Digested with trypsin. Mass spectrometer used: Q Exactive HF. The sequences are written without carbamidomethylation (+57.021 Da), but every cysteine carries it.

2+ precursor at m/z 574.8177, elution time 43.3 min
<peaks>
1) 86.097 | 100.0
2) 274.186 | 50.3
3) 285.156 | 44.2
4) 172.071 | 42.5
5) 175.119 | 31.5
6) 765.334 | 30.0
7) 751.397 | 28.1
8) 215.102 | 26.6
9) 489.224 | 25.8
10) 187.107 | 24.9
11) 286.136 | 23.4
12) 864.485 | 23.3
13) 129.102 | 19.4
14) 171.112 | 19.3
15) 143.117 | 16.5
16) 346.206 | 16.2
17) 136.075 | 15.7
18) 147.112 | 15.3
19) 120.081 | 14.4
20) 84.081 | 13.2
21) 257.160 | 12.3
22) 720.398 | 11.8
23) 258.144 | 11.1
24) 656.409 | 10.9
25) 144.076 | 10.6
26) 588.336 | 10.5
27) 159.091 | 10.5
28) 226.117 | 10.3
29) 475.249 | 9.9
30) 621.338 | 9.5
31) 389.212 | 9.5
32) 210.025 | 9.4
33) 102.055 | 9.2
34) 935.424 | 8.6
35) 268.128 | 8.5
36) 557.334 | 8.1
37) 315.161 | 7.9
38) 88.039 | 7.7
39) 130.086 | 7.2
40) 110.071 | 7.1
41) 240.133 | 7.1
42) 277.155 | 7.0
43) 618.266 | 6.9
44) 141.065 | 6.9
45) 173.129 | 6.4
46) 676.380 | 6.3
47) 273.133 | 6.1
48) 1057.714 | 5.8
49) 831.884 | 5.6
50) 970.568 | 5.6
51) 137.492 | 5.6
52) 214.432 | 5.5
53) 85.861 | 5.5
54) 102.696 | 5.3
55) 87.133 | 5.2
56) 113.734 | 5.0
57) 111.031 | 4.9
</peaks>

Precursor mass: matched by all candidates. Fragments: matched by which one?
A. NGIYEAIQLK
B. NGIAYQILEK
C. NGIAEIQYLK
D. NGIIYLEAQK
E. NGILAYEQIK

Pick D, NGIIYLEAQK.

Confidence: 99%
Labelled peaks:
m/z 84.081: imm K-NH3
m/z 86.097: imm L/I
m/z 102.055: imm E
m/z 129.102: y1-H2O
m/z 130.086: y1-NH3
m/z 136.075: imm Y
m/z 143.117: int. GI-CO
m/z 144.076: a2
m/z 147.112: y1
m/z 171.112: int. GI
m/z 172.071: b2
m/z 257.160: a3
m/z 258.144: y2-NH3
m/z 268.128: b3-NH3
m/z 277.155: int. IY
m/z 285.156: b3
m/z 346.206: y3
m/z 475.249: y4
m/z 588.336: y5
m/z 751.397: y6
m/z 864.485: y7